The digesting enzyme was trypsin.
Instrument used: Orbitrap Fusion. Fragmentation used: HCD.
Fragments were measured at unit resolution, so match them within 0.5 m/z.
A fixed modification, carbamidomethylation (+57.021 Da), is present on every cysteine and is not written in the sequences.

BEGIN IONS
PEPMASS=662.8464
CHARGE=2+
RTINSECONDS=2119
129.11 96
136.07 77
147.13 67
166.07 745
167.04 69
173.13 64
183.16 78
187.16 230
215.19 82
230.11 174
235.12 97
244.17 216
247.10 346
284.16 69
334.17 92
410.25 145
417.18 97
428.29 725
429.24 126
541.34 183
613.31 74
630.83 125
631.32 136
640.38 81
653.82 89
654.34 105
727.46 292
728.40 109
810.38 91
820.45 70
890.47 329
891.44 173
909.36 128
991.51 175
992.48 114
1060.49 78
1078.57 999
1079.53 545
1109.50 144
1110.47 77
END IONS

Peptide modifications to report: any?
Yes, the peptide has oxidation on M2.

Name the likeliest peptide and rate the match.
VM[Oxidation]STYSVIPSPK
ID confidence: almost certain

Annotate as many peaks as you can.
| m/z | ion |
|---|---|
| 129.11 | y1-H2O |
| 136.07 | Y immonium |
| 147.13 | y1 |
| 230.11 | b2-NH3 |
| 244.17 | y2 |
| 247.10 | b2 |
| 334.17 | b3 |
| 410.25 | y4-H2O |
| 417.18 | b4-H2O |
| 428.29 | y4 |
| 429.24 | y4 13C |
| 541.34 | y5 |
| 613.31 | y11(2+) |
| 640.38 | y6 |
| 653.82 | prec-H2O(2+) |
| 727.46 | y7 |
| 728.40 | y7 13C |
| 890.47 | y8 |
| 891.44 | y8 13C |
| 991.51 | y9 |
| 992.48 | y9 13C |
| 1060.49 | y10-H2O |
| 1078.57 | y10 |
| 1079.53 | y10 13C |

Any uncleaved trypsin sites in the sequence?
There are none.

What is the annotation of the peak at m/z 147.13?
m/z 147.13 is identified as y1, representing the last residue (K), charge 1+.

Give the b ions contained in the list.
b2 and b3.